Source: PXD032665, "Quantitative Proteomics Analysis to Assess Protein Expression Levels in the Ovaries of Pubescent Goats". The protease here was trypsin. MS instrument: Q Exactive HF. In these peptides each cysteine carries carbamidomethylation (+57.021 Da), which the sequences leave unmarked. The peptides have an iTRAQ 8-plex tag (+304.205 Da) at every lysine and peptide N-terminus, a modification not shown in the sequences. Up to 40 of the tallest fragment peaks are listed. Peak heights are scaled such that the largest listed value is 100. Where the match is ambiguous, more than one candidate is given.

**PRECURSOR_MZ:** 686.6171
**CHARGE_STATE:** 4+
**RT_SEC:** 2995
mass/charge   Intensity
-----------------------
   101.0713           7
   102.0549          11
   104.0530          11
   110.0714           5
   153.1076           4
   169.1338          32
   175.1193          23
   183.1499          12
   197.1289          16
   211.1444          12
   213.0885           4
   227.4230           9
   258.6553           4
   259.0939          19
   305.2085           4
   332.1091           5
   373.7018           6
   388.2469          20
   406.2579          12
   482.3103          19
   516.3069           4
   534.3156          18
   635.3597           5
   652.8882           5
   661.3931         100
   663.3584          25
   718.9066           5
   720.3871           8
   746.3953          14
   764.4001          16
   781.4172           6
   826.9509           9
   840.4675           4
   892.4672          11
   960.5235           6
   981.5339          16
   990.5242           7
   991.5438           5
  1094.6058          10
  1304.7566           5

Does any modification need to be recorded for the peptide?
The answer is no.

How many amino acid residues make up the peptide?
21 residues.

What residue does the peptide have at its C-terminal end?
Arginine, R.

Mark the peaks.
175.12 y1+ +R
482.31 y4+ +PPL
661.39 y11++
718.91 y12++ +D
826.95 y14++ +SE
892.47 y15++ +M
990.52 y17++ +PV
406.26 b1+ +T
534.32 b2+ +Q
663.36 b3+ +E
764.40 b4+ +T
960.52 b6+ +PV
781.42 y6-NH3+
981.53 y8-NH3+
1094.61 y9-NH3+
1304.76 y11-NH3+
652.89 y11-NH3++
516.31 b2-H2O+
746.40 b4-H2O+
635.36 a3+
169.13 internal PV-CO
183.15 internal PL-CO
197.13 internal PV
211.14 internal PL
213.09 internal DP
332.11 internal SED
101.07 imm Q
102.05 imm E
104.05 imm M

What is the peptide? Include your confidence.
TQETPVMSEDPLISLCRPPLR, confident

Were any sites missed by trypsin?
There are none.

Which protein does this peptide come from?
Torsin-1A-interacting protein 1 (A0A8C2R9A1), residues 209 to 229; number of other genes with the same peptide: 3.